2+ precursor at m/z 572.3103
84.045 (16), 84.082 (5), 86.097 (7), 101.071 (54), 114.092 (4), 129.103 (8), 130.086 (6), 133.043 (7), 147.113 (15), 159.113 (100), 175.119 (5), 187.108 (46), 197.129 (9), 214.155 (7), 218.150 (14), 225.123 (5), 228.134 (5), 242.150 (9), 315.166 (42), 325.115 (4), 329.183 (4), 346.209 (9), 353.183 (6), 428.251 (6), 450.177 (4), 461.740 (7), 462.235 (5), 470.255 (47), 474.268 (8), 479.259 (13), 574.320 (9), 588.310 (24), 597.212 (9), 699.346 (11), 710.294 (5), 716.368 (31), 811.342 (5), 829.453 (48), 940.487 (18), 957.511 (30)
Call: SVQLQNQQAK
Reliability: 99%
Elemental formula: C47H82N16O17 | Calculated monoisotopic mass: 1142.6044 Da | Explained intensity: 81% | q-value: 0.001
Marked peaks:
84.045 16 Q-NH3 immonium
84.082 5 K-NH3 immonium
86.097 7 L/I immonium
101.071 54 Q immonium
114.092 4 unassigned
129.103 8 y1-H2O
130.086 6 y1-NH3
133.043 7 unassigned
147.113 15 y1
159.113 100 a2
175.119 5 unassigned
187.108 46 b2
197.129 9 unassigned
214.155 7 internal QL-CO
218.150 14 y2
225.123 5 unassigned
228.134 5 internal VQ
242.150 9 internal QL
315.166 42 b3
325.115 4 unassigned
329.183 4 y3-NH3
346.209 9 y3
353.183 6 unassigned
428.251 6 b4
450.177 4 unassigned
461.740 7 unassigned
462.235 5 unassigned
470.255 47 unassigned
474.268 8 y4
479.259 13 y8++
574.320 9 unassigned
588.310 24 y5
597.212 9 unassigned
699.346 11 y6-NH3
710.294 5 unassigned
716.368 31 y6
811.342 5 unassigned
829.453 48 y7
940.487 18 y8-NH3
957.511 30 y8

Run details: The study covers Caenorhabditis briggsae and Pristionchus pacificus. Conditions of this sample: material: whole animals (gravid adults); genotype: wild type; treatment: IgG control (rabbit IgG); time: adult; extract: immunoprecipitation. The protease here was trypsin. The measurements used Q Exactive Plus as the mass spectrometer and HCD for fragmentation.